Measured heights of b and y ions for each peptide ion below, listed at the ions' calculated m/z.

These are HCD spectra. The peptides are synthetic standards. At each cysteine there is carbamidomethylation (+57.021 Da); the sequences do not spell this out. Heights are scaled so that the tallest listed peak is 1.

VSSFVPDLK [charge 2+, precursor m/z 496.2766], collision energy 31
x 147.113; int 0.16; ion y1+
x 187.108; int 0.25; ion b2+
x 260.197; int 0.49; ion y2+
x 274.140; int 0.11; ion b3+
x 375.224; int 0.09; ion y3+
x 403.226; int 0.02; ion y7++
x 421.208; int 0.07; ion b4+
x 472.277; int 1.00; ion y4+
x 571.345; int 0.28; ion y5+
x 805.445; int 0.41; ion y7+
x 845.440; int 0.05; ion b8+
x 892.477; int 0.31; ion y8+

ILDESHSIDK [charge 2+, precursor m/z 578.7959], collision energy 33
x 147.113; int 0.09; ion y1+
x 227.175; int 0.17; ion b2+
x 262.140; int 0.10; ion y2+
x 300.161; int 0.01; ion y5++
x 342.202; int 0.06; ion b3+
x 343.677; int 0.02; ion y6++
x 375.224; int 0.03; ion y3+
x 408.198; int 0.03; ion y7++
x 462.256; int 0.15; ion y4+
x 465.712; int 0.13; ion y8++
x 471.245; int 0.01; ion b4+
x 522.254; int 0.27; ion y9++
x 599.315; int 0.11; ion y5+
x 686.347; int 0.20; ion y6+
x 695.336; int 0.01; ion b6+
x 782.368; int 0.06; ion b7+
x 815.389; int 0.20; ion y7+
x 930.416; int 1.00; ion y8+
x 1010.479; int 0.04; ion b9+
x 1043.500; int 0.48; ion y9+

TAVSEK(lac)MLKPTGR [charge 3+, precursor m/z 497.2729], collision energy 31
x 173.092; int 0.93; ion b2+
x 175.119; int 0.13; ion y1+
x 215.624; int 0.01; ion y4++
x 232.140; int 0.04; ion y2+
x 272.160; int 0.08; ion b3+
x 279.672; int 0.02; ion y5++
x 336.214; int 0.01; ion y6++
x 344.679; int 0.01; ion b6++
x 359.193; int 0.01; ion b4+
x 401.734; int 0.03; ion y7++
x 430.241; int 0.74; ion y4+
x 466.742; int 0.01; ion b8++
x 501.792; int 0.24; ion y8++
x 558.336; int 0.28; ion y5+
x 566.313; int 0.17; ion y9++
x 579.315; int 0.01; ion b10++
x 609.829; int 1.00; ion y10++
x 659.363; int 0.99; ion y11++
x 671.420; int 0.25; ion y6+
x 688.351; int 0.01; ion b6+
x 694.882; int 0.16; ion y12++
x 802.460; int 0.18; ion y7+
x 1002.576; int 0.05; ion y8+
x 1131.619; int 0.03; ion y9+
x 1218.651; int 0.02; ion y10+
x 1317.719; int 0.01; ion y11+

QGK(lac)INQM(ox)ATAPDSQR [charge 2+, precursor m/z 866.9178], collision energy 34
x 175.119; int 0.25; ion y1+
x 186.087; int 0.04; ion b2+
x 386.203; int 0.58; ion b3+
x 390.210; int 0.49; ion y3+
x 499.287; int 0.06; ion b4+
x 602.289; int 1.00; ion y5+
x 613.330; int 0.03; ion b5+
x 673.326; int 0.46; ion y6+
x 674.320; int 0.10; ion y12++
x 774.374; int 0.34; ion y7+
x 774.378; int 0.34; ion y13++
x 845.411; int 0.44; ion y8+
x 992.447; int 0.20; ion y9+
x 1120.505; int 0.11; ion y10+
x 1234.548; int 0.34; ion y11+
x 1347.632; int 0.12; ion y12+

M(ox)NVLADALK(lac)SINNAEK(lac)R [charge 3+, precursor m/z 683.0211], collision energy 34
x 175.119; int 0.27; ion y1+
x 262.086; int 0.29; ion b2+
x 288.161; int 0.06; ion y4++
x 361.154; int 0.49; ion b3+
x 375.235; int 0.23; ion y2+
x 474.238; int 0.12; ion b4+
x 504.278; int 0.19; ion y3+
x 522.773; int 0.02; ion b9++
x 545.275; int 0.10; ion b5+
x 566.289; int 0.02; ion b10++
x 575.315; int 0.25; ion y4+
x 660.302; int 0.14; ion b6+
x 689.358; int 0.32; ion y5+
x 731.339; int 0.29; ion b7+
x 803.401; int 0.90; ion y6+
x 844.423; int 0.19; ion b8+
x 916.485; int 0.33; ion y7+
x 1003.517; int 1.00; ion y8+
x 1044.539; int 0.02; ion b9+
x 1203.633; int 0.23; ion y9+
x 1316.717; int 0.02; ion y10+

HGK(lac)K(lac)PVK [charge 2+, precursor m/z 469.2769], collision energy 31
x 147.113; int 1.00; ion y1+
x 195.088; int 0.31; ion b2+
x 246.181; int 0.09; ion y2+
x 298.164; int 0.78; ion b4++
x 343.234; int 0.29; ion y3+
x 346.690; int 0.33; ion b5++
x 395.204; int 0.20; ion b3+
x 543.350; int 0.11; ion y4+
x 595.320; int 0.98; ion b4+
x 692.373; int 0.04; ion b5+
x 743.466; int 0.11; ion y5+
x 791.441; int 0.44; ion b6+
x 800.488; int 0.73; ion y6+

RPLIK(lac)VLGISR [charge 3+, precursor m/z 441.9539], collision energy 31
x 175.119; int 0.40; ion y1+
x 254.161; int 0.04; ion b2+
x 262.151; int 0.12; ion y2+
x 273.174; int 0.26; ion y5++
x 340.726; int 0.33; ion b5++
x 367.245; int 0.09; ion b3+
x 375.235; int 0.20; ion y3+
x 432.257; int 1.00; ion y4+
x 480.329; int 0.15; ion b4+
x 531.855; int 0.01; ion b9++
x 545.341; int 0.90; ion y5+
x 644.409; int 0.30; ion y6+
x 680.445; int 0.39; ion b5+
x 779.514; int 0.44; ion b6+
x 892.598; int 0.02; ion b7+

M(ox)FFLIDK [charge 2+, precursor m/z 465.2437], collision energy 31
x 147.113; int 0.69; ion y1+
x 262.140; int 1.00; ion y2+
x 295.111; int 0.24; ion b2+
x 318.192; int 0.03; ion y5++
x 375.224; int 0.47; ion y3+
x 442.180; int 0.31; ion b3+
x 488.308; int 0.36; ion y4+
x 555.264; int 0.05; ion b4+
x 635.376; int 0.67; ion y5+
x 668.348; int 0.01; ion b5+
x 782.445; int 0.17; ion y6+

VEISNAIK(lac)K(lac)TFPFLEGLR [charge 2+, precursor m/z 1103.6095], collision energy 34
x 175.119; int 0.17; ion y1+
x 229.118; int 0.32; ion b2+
x 288.203; int 0.03; ion y2+
x 342.202; int 0.07; ion b3+
x 345.224; int 0.31; ion y3+
x 429.234; int 0.07; ion b4+
x 474.267; int 0.16; ion y4+
x 543.277; int 0.02; ion b5+
x 587.351; int 0.07; ion y5+
x 614.314; int 0.23; ion b6+
x 727.398; int 0.05; ion b7+
x 734.420; int 0.04; ion y6+
x 831.472; int 0.79; ion y7+
x 832.475; int 0.28; ion y13++
x 927.515; int 0.03; ion b8+
x 978.541; int 0.46; ion y8+
x 1079.588; int 0.92; ion y9+
x 1279.704; int 0.83; ion y10+
x 1479.821; int 1.00; ion y11+
x 1592.905; int 0.37; ion y12+
x 1663.942; int 0.17; ion y13+
x 1777.985; int 0.07; ion y14+
x 1865.017; int 0.07; ion y15+

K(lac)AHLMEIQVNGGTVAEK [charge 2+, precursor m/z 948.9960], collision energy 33
x 147.113; int 0.21; ion y1+
x 272.160; int 0.10; ion b2+
x 276.155; int 0.18; ion y2+
x 347.193; int 0.46; ion y3+
x 409.219; int 1.00; ion b3+
x 446.261; int 0.14; ion y4+
x 512.268; int 0.11; ion b8++
x 522.303; int 0.43; ion b4+
x 547.309; int 0.06; ion y5+
x 604.330; int 0.09; ion y6+
x 647.335; int 0.06; ion b11++
x 653.344; int 0.29; ion b5+
x 661.352; int 0.21; ion y7+
x 775.394; int 0.38; ion y8+
x 782.387; int 0.52; ion b6+
x 813.419; int 0.29; ion y15++
x 874.463; int 0.20; ion y9+
x 895.471; int 0.35; ion b7+
x 1002.521; int 0.23; ion y10+
x 1023.529; int 0.39; ion b8+
x 1115.605; int 0.24; ion y11+
x 1122.598; int 0.29; ion b9+
x 1236.641; int 0.11; ion b10+
x 1244.648; int 0.26; ion y12+
x 1293.662; int 0.03; ion b11+
x 1350.683; int 0.08; ion b12+
x 1375.689; int 0.55; ion y13+
x 1451.731; int 0.06; ion b13+
x 1488.773; int 0.23; ion y14+
x 1550.800; int 0.04; ion b14+
x 1621.837; int 0.05; ion b15+
x 1625.832; int 0.06; ion y15+

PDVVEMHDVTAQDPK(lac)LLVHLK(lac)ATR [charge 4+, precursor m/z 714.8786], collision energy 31
x 175.119; int 1.00; ion y1+
x 213.087; int 0.32; ion b2+
x 276.167; int 0.06; ion y2+
x 312.155; int 0.30; ion b3+
x 347.204; int 0.08; ion y3+
x 399.235; int 0.14; ion y6++
x 404.687; int 0.04; ion b7++
x 462.200; int 0.67; ion b8++
x 505.311; int 0.04; ion y8++
x 511.734; int 0.06; ion b9++
x 540.266; int 0.15; ion b5+
x 547.320; int 0.13; ion y4+
x 561.853; int 0.05; ion y9++
x 562.258; int 0.03; ion b10++
x 660.404; int 0.11; ion y5+
x 661.911; int 0.05; ion y10++
x 710.438; int 0.60; ion y11++
x 719.319; int 0.05; ion b13++
x 729.402; int 0.21; ion y18+++
x 767.951; int 0.11; ion y12++
x 797.463; int 0.16; ion y6+
x 831.981; int 0.05; ion y13++
x 849.120; int 0.16; ion y21+++
x 896.531; int 0.14; ion y7+
x 918.023; int 0.05; ion y15++
x 920.485; int 0.06; ion y23+++
x 923.393; int 0.01; ion b8+
x 967.557; int 0.05; ion y16++
x 1009.615; int 0.18; ion y8+
x 1025.071; int 0.03; ion y17++
x 1122.699; int 0.08; ion y9+
x 1194.546; int 0.05; ion b11+
x 1322.604; int 0.02; ion b12+
x 1322.815; int 0.06; ion y10+
x 1419.868; int 0.10; ion y11+
x 1437.631; int 0.02; ion b13+
x 1534.895; int 0.05; ion y12+